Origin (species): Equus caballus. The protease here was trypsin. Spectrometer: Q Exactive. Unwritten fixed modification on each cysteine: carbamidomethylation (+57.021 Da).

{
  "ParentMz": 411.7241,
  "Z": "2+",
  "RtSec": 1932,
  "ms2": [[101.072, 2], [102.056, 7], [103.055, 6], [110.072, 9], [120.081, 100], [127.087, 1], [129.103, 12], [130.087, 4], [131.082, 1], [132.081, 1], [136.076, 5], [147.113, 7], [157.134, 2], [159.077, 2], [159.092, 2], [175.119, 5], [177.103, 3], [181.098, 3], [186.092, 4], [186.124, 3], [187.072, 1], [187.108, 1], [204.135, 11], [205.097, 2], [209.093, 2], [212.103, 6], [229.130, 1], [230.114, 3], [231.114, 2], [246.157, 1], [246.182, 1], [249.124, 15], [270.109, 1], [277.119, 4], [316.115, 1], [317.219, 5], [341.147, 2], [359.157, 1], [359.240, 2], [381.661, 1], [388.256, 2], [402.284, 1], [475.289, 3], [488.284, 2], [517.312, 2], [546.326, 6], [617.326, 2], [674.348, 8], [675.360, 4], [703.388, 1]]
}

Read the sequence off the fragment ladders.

The precursor appears at m/z 411.7241 with charge 2+; its neutral mass is 821.434 Da.

From a start of water plus a proton (19.018), the y ions read from the C-terminal end:
y1 147.113: +128.095 = K
y2 204.135: +57.022 = G
y3 317.219: +113.084 = L/I
y4 388.256: +71.037 = A
y5 475.289: +87.033 = S
y6 546.326: +71.037 = A
Going from the last y ion to the whole peptide (MH+): 276.11 = a gap that may be E + F (this step gives no order)

These singly charged ions give only part of the sequence: <gap 276.11>ASALGK. Leu and Ile weigh the same, so both are written L.

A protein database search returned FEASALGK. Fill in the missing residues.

Gap 276.11 -> FE (276.111)
The whole peptide comes to 821.428 Da, against 821.434 measured.

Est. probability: 0.99
Fragment annotation:
- 147.113: y1 +K
- 204.135: y2 +G
- 317.219: y3 +L
- 388.256: y4 +A
- 475.289: y5 +S
- 546.326: y6 +A
- 277.119: b2 +FE
- 129.103: y1-18
- 130.087: y1-17
- 186.124: y2-18
- 187.108: y2-17
- 249.124: a2
- 131.082: internal AS-28
- 159.077: internal AS
- 212.103: internal ASA-18
- 230.114: internal ASA
- 359.157: internal EASA
- 102.056: imm. E
- 120.081: imm. F